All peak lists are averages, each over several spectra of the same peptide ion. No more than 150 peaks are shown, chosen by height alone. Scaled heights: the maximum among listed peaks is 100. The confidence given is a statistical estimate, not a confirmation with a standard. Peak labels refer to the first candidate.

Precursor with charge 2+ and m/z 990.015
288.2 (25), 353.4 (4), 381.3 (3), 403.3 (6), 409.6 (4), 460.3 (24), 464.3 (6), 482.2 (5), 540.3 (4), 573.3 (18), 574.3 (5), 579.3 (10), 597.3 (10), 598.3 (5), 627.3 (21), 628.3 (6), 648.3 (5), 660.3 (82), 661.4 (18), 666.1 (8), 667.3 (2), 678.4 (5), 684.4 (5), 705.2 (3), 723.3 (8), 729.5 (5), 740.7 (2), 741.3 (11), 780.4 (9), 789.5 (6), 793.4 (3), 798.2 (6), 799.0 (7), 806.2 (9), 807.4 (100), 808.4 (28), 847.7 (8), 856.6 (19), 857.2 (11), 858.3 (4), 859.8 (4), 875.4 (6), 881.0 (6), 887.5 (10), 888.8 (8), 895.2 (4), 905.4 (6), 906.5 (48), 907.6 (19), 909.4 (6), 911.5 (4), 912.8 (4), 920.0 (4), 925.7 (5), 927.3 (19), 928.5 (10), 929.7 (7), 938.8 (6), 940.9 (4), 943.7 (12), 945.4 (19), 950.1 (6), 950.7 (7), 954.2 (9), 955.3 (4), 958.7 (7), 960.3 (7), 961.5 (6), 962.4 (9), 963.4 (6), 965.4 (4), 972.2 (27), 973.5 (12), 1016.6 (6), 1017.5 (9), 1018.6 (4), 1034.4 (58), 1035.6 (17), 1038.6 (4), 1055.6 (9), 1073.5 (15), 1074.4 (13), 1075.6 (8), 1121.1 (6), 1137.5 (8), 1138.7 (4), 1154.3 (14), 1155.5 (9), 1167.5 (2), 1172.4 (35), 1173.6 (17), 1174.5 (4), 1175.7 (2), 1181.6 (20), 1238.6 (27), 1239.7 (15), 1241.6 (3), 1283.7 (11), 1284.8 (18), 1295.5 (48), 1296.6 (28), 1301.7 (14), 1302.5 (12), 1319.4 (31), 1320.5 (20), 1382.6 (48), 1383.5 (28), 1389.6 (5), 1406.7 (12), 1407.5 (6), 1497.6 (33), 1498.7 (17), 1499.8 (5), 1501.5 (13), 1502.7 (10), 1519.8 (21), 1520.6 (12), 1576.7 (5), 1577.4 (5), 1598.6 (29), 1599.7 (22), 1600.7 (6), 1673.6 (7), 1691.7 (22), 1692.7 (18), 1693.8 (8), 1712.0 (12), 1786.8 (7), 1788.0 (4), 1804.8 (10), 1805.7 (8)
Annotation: 288.2: y2, 381.3: b4, 403.3: y3, 460.3: y4, 464.3: b5-H2O, 482.2: b5, 573.3: y5, 574.3: y5 M+1, 579.3: b6-H2O, 597.3: b6, 648.3: y12(2+), 660.3: y6, 661.4: y6 M+1, 684.4: b7, 723.3: b8-H2O, 741.3: b8, 780.4: b9-H2O, 798.2: b9, 807.4: y7, 808.4: y7 M+1, 856.6: y16(2+), 906.5: y8, 907.6: y8 M+1, 927.3: b10-H2O, 945.4: b10, 1016.6: y9-H2O, 1017.5: y9-NH3, 1018.6: y9-NH3 M+1, 1034.4: y9, 1035.6: y9 M+1, 1055.6: b11-H2O, 1073.5: b11, 1172.4: b12, 1173.6: b12 M+1, 1181.6: y10, 1238.6: y11, 1239.7: y11 M+1, 1295.5: y12, 1296.6: y12 M+1, 1301.7: b13-H2O, 1302.5: b13-H2O M+1, 1319.4: b13, 1320.5: b13 M+1, 1382.6: y13, 1383.5: y13 M+1, 1389.6: b14-NH3, 1406.7: b14, 1407.5: b14 M+1, 1497.6: y14, 1498.7: y14 M+1, 1519.8: b15, 1576.7: b16, 1598.6: y15, 1599.7: y15 M+1, 1691.7: b17, 1692.7: b17 M+1, 1712.0: y16, 1786.8: b18-H2O, 1788.0: b18-H2O M+1, 1804.8: b18, 1805.7: b18 M+1
What it could be:
1) GPILTDSGGFQVFSLGDIR (prob. 99%)
Mods: none | Matched intensity: 71% | Protein's organism: Escherichia coli | Residues the ladder does not order: G1-I3

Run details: Sample origin: Escherichia coli. Fragmentation: CID. Fragments were measured at unit resolution, so match them within 0.5 m/z.